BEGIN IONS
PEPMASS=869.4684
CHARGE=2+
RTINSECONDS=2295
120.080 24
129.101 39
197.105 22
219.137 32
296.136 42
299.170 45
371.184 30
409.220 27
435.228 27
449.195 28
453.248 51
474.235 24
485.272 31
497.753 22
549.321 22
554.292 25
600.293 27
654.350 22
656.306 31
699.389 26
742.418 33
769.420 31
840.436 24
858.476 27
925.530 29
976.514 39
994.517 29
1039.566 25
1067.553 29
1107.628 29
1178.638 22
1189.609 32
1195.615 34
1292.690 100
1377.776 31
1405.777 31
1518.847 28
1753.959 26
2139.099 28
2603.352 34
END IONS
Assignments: 1039.566 -> y10; 453.248 -> b4; 699.389 -> b6; 994.517 -> b9; 497.753 -> b9++; 1107.628 -> b10; 554.292 -> b10++; 1178.638 -> b11; 1292.690 -> b12; 1405.777 -> b13; 1518.847 -> b14; 435.228 -> b4-H2O; 840.436 -> b8-NH3; 976.514 -> b9-H2O; 1377.776 -> a13; 296.136 -> int ASH; 299.170 -> int IAN; 409.220 -> int ASHI; 120.080 -> immonium F
Proposed sequence: [-17.0265]-QVKNFVASHIANILNS (confidence 0.99)
Modifications: cyclisation to pyroglutamate on the N-terminus
Calculated mass: 1736.9210 Da
Error: +0.7 ppm
Explained intensity: 51%
Bond coverage: 8 of 15
Taxon: Homo sapiens
Neutral mass: 1736.922 Da
Stretches of unproven order: Q1-N4, F5-V6, A7-H9, N15-S16

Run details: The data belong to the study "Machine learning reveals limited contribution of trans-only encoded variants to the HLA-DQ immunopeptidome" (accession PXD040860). Sample origin: Homo sapiens. HLA-DQ-bound peptides were purified with an HLA-DQ-specific antibody from 16 HLA-homozygous B lymphoblastoid cell lines covering 14 frequent HLA-DQ molecules. The data were used to train and evaluate a peptide presentation predictor and to test whether trans-only HLA-DQ alpha/beta variants contribute to the HLA-DQ immunopeptidome. Each cell line's eluate was fractionated by reversed-phase HPLC, and each fraction was run separately. Sample conditions: run type: fraction series; strain: IHW09052; material: HLA-homozygous B lymphoblastoid cells; medium: RPMI with 15% fetal bovine serum and sodium pyruvate; extract: HLA-DQ-bound peptides (SPVL3 antibody affinity eluate); fraction: RP-HPLC fraction 26. Peptides analyzed as is, no protease digest. Acquisition instrument: TripleTOF 5600.